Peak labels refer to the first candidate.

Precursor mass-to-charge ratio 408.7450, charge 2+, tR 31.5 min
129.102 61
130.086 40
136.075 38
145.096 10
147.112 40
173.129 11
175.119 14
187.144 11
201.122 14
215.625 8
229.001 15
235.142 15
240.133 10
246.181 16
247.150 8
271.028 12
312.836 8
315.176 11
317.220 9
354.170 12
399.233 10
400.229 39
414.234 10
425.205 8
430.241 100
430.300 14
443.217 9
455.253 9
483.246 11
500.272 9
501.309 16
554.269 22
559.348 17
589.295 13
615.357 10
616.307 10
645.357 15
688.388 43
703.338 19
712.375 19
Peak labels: y1 (147.112), y2 (246.181), y3 (317.220), y4 (430.300), y5 (559.348), y6 (688.388), b4 (500.272), y1-H2O (129.102), y1-NH3 (130.086), b2-H2O (240.133), b4-NH3 (483.246), parent-NH3++ (400.229), internal EELA (443.217)
Ranking: {"KEELAVK": "near certain"}
Elemental formula: C36H65N9O12
Intensity explained: 41%
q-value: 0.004
Observed mass: 815.475 Da

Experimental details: Origin (species): Arabidopsis thaliana. Recorded for this sample: material: leaf; extract: anti-GFP immunoprecipitate, on-bead tryptic digest. enzyme=trypsin. Data acquired on LTQ Orbitrap.